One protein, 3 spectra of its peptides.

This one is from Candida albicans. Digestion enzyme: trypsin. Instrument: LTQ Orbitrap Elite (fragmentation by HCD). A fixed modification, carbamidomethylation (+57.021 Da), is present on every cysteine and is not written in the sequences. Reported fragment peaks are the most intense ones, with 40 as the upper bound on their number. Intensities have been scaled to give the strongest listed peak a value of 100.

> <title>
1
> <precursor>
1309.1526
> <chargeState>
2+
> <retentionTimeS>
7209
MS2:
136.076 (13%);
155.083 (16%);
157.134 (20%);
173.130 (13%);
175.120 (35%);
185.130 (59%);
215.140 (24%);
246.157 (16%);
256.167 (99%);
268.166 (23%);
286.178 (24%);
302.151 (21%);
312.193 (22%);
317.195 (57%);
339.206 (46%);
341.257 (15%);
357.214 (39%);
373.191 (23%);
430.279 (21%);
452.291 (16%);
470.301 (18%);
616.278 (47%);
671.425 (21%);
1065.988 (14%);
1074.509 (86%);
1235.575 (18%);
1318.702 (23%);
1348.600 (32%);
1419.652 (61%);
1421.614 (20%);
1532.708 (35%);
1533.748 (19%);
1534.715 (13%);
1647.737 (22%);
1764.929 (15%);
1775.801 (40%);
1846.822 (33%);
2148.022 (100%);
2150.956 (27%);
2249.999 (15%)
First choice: LAALTPGFAGADIANCCNEGALIAAR 90% / LAATLPGFAGADIANCCNEGALIAAR 5%
Peaks accounted for (first sequence): 2148.022: y21, 256.167: b3, 1074.509: y21++, 1419.652: y13, 185.130: b2, 317.195: y3, 1775.801: y17, 357.214: internal-AALT, 175.120: y1, 1348.600: y12, 286.178: internal-ALT, 215.140: internal-LT, 373.191: internal-PGFA, 268.166: internal-ALT-H2O, 312.193: internal-LTP, 671.425: y7, 430.279: y4, 302.151: internal-PGF, 157.134: a2, 470.301: b5, 155.083: internal-PG, 452.291: b5-H2O, 246.157: y2, 1065.988: y21-NH3++

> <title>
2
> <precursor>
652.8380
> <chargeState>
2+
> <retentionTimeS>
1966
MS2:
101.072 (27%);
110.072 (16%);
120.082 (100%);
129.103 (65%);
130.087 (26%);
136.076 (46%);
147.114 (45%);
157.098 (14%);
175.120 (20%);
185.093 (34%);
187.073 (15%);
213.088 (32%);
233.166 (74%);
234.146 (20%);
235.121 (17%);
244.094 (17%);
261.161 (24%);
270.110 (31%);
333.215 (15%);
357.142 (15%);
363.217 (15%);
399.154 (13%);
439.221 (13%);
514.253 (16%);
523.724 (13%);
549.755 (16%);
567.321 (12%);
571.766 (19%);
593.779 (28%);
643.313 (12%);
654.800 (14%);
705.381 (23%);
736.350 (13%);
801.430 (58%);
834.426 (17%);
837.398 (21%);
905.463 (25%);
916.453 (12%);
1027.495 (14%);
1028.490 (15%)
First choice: FLQDPHKYEK 99%
Peaks accounted for: 120.082: imm F, 233.166: a2, 129.103: y1-H2O, 801.430: y6, 136.076: imm Y, 147.114: y1, 185.093: internal-DP-CO, 213.088: internal-DP, 101.072: imm Q, 130.087: y1-NH3, 261.161: b2, 235.121: internal-PH, 244.094: internal-QD, 110.072: imm H, 514.253: y8-NH3++, 1028.490: y8-NH3 isotope, 363.217: internal-PHK, 1027.495: y8-NH3, 439.221: y3, 916.453: y7, 567.321: y4

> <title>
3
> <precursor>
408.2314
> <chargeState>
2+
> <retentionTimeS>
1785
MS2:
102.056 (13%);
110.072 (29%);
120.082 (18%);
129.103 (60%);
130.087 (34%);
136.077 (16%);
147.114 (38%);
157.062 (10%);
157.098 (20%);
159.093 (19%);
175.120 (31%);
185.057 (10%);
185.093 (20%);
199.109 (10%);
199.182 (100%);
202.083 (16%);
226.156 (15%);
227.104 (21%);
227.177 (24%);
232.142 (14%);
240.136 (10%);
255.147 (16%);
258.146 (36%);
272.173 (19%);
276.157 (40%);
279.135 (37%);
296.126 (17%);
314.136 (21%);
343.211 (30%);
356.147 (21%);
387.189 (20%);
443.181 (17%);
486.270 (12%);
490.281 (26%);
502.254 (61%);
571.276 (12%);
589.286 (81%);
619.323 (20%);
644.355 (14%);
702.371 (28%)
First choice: ILSPEEK 99%
Peaks accounted for: 199.182: a2, 589.286: y5, 502.254: y4, 129.103: y1-H2O, 276.157: y2, 147.114: y1, 258.146: y2-H2O, 130.087: y1-NH3, 702.371: y6, 227.177: b2, 356.147: internal-PEE, 227.104: internal-PE, 314.136: internal-SPE, 387.189: y3-H2O, 157.098: internal-SP-CO, 185.093: internal-SP, 443.181: internal-SPEE, 296.126: internal-SPE-H2O, 102.056: imm E, 571.276: y5-H2O, 199.109: internal-PE-CO

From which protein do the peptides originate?
AAA family ATPase (AFG3, Q5AJC2).

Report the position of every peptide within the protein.
FLQDPHKYEK (305-314), LAALTPGFAGADIANCCNEGALIAAR (508-533), ILSPEEK (561-567).

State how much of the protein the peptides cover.
The protein has 795 residues and they cover 43 of them (5%).